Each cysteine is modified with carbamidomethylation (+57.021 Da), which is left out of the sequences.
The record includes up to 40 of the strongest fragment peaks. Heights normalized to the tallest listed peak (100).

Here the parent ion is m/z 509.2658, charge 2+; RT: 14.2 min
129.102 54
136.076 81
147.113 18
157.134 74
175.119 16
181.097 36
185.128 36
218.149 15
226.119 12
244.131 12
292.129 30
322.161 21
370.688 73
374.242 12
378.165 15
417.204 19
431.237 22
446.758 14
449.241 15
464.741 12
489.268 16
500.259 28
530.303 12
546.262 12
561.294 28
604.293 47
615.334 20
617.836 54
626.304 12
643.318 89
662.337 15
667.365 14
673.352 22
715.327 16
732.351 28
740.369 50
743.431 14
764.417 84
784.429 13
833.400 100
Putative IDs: {"ALTQDDGVAK": 0.99}
Formula: C42H72N12O17 | Theoretical neutral mass: 1016.5138 Da | Precursor mass error: +3.1 ppm | Backbone bonds with an ion: 7 of 9 | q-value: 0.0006 | Source protein: Complement C3 (C3, P01027) | Location: 399-408 | Measured neutral mass: 1016.517 Da | Residues whose order the peaks leave open: A1-L2, G7-V8
Peak annotations: 129.102 (y1-H2O) | 147.113 (y1) | 157.134 (a2) | 185.128 (b2) | 218.149 (y2) | 374.242 (y4) | 417.204 (y8++) | 464.741 (y9-H2O++) | 489.268 (y5) | 500.259 (precursor-H2O++) | 604.293 (y6) | 715.327 (y7-NH3) | 732.351 (y7) | 833.400 (y8)

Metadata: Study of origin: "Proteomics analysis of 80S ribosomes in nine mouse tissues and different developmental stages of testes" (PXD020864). organism=Mus musculus. Experimental condition: material: liver; time: adult; extract: 80S ribosome (monosome) proteins. Proteins were digested with trypsin. Measured on Orbitrap Fusion Lumos (HCD).